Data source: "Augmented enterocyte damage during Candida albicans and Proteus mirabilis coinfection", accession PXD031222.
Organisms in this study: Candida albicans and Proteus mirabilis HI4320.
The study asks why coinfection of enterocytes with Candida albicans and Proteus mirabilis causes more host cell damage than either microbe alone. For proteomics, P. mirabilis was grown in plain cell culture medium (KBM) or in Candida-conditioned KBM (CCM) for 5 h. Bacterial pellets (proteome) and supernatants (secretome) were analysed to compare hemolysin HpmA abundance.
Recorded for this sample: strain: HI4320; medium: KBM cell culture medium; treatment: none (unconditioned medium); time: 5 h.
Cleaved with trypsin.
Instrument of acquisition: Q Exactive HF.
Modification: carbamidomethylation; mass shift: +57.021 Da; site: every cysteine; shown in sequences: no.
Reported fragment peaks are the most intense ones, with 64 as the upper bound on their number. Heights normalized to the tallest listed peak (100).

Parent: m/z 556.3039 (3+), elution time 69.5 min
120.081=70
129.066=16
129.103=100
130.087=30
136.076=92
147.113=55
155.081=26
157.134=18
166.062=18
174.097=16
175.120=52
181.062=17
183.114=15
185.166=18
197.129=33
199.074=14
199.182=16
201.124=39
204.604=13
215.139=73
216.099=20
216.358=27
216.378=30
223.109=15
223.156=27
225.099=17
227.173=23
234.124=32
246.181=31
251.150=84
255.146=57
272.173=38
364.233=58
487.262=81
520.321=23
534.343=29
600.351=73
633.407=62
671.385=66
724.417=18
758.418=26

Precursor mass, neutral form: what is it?
It is 1665.890 Da, since (m/z − 1.00728) × 3 gives that value.

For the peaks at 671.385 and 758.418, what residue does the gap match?
That is a gap of 87.033, so it matches serine (S) (residue mass 87.032).

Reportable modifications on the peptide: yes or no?
Yes, the peptide is modified: oxidation on M7.

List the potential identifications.
LHILGVM[Oxidation]ESAISQPR
Reliability: 99%

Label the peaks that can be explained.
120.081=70 ?
129.066=16 ?
129.103=100 ?
130.087=30 ?
136.076=92 ?
147.113=55 ?
155.081=26 ?
157.134=18 ?
166.062=18 ?
174.097=16 ?
175.120=52 y1+
181.062=17 ?
183.114=15 internal-IS-H2O
185.166=18 ?
197.129=33 ?
199.074=14 ?
199.182=16 ?
201.124=39 internal-IS
204.604=13 ?
215.139=73 ?
216.099=20 internal-SQ
216.358=27 ?
216.378=30 ?
223.109=15 ?
223.156=27 a2+
225.099=17 ?
227.173=23 ?
234.124=32 ?
246.181=31 ?
251.150=84 b2+
255.146=57 y2-NH3+
272.173=38 y2+
364.233=58 b3+
487.262=81 y4+
520.321=23 ?
534.343=29 b5+
600.351=73 y5+
633.407=62 b6+
671.385=66 y6+
724.417=18 ?
758.418=26 y7+

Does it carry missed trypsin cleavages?
There are none.

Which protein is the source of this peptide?
Polyribonucleotide nucleotidyltransferase (pnp, B4F2C3, Proteus mirabilis), residues 531 to 545.

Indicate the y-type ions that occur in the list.
y1, y2, y4, y5, y6 and y7.

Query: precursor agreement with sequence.
The calculated value is m/z 556.3030, and the resulting error is +1.6 ppm.